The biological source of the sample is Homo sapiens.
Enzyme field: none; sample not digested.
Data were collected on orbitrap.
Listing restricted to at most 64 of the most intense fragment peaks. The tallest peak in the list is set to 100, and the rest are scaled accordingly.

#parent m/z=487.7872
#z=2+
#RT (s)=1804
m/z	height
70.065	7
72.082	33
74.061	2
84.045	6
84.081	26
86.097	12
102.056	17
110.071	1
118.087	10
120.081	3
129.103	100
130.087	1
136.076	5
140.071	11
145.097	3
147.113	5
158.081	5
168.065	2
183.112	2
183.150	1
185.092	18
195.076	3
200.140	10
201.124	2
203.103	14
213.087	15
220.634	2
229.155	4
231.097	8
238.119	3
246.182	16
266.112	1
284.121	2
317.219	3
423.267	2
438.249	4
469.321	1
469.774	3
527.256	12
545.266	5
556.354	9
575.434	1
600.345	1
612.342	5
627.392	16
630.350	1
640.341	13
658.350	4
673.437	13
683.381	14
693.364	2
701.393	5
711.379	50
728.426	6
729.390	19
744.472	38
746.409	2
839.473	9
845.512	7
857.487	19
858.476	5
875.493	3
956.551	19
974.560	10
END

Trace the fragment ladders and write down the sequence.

The neutral mass is 973.560 Da for the 2+ precursor at m/z 487.7872.

With water plus a proton (19.018) as the starting point, the y ladder from the C-terminus reads:
y1 118.087: +99.069 = V
y2 246.182: +128.095 = K
y3 317.219: +71.037 = A
y 673.437: +356.218 = a gap (residues unknown)
y 744.472: +71.035 = A
y 845.512: +101.040 = T
Mass difference, last y ion to MH+: 129.06 = E

b series from the N-terminal end, starting value H+ (1.007):
b2 231.097: +230.090 = maybe E + T, or M + V; order not shown
b 545.266: +314.169 = maybe K + W; order not shown
b 658.350: +113.084 = L/I
b 729.390: +71.040 = A
b 857.487: +128.097 = K
(MH+ - H2O) less the final b ion: 99.07 = V

From b 545.266, y 673.437 and the neutral mass: 243.13 = maybe D + K, or R + S; order not shown

From these steps alone: ETA<gap 243.13>LAKV. I and L are not distinguished.

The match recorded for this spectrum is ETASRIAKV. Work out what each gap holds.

SR accounts for the 243.13 gap (calc. 243.133).
Peptide mass: 973.556 Da (calculated).

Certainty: 0.99
Fragment matches:
- 72.082: imm V
- 74.061: imm T
- 84.045: imm E-H2O
- 84.081: imm K-NH3
- 86.097: imm L/I
- 102.056: a1
- 118.087: y1
- 200.140: AK internal
- 203.103: a2
- 213.087: b2-H2O
- 229.155: y2-NH3
- 231.097: b2
- 246.182: y2
- 284.121: b3-H2O
- 317.219: y3
- 423.267: y8²⁺
- 469.321: RIAK internal
- 527.256: b5-H2O
- 545.266: b5
- 640.341: b6-H2O
- 658.350: b6
- 673.437: y6
- 701.393: a7
- 711.379: b7-H2O
- 729.390: b7
- 744.472: y7
- 839.473: b8-H2O
- 845.512: y8
- 857.487: b8
- 974.560: precursor